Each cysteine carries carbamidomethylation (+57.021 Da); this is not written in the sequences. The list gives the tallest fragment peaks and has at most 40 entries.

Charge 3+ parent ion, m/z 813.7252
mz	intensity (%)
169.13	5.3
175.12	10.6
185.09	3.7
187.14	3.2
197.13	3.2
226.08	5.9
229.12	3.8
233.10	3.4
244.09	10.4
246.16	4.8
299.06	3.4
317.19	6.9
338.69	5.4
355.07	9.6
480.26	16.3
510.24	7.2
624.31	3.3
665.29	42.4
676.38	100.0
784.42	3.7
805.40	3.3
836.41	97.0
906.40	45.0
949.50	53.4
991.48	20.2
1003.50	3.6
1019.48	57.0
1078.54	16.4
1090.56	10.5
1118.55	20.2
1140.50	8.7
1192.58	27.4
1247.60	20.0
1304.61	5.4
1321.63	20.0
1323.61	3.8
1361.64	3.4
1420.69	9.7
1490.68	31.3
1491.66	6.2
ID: YRETDPSGIVENELCPVYAAR [0.99]
Modified residues: only the fixed ones
Cleavages seen: 13 of 20
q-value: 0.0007
From protein: Isopentenyl-diphosphate Delta-isomerase (idi, A0A7H8UD71)
Protein positions: 105-125
Species: Enterobacter cloacae
Measured neutral mass: 2438.154 Da
Residues the ladder does not order: Y1-D5, P6-G8, P16-V17
Fragment matches: 175.12 y1; 246.16 y2; 317.19 y3; 480.26 y4; 676.38 y6; 338.69 y6++; 836.41 y7; 949.50 y8; 1078.54 y9; 1192.58 y10; 1321.63 y11; 1420.69 y12; 665.29 b5; 906.40 b8; 1019.48 b9; 510.24 b9++; 1118.55 b10; 1247.60 b11; 624.31 b11++; 1361.64 b12; 1490.68 b13; 1304.61 y11-NH3; 991.48 a9; 1090.56 a10; 169.13 internal-PV-CO; 185.09 internal-PS; 197.13 internal-PV; 226.08 internal-EN-H2O; 229.12 internal-VE; 244.09 internal-EN

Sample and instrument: The biological material was derived from Enterobacter cloacae. Conditions of this sample: strain: ATCC 23355; material: cell lysate; extract: streptavidin enrichment of click-labelled proteins. The proteins underwent trypsin digestion. Spectra from Q Exactive Plus. Fragments with a clear isotope pattern were recalculated as singly charged ions.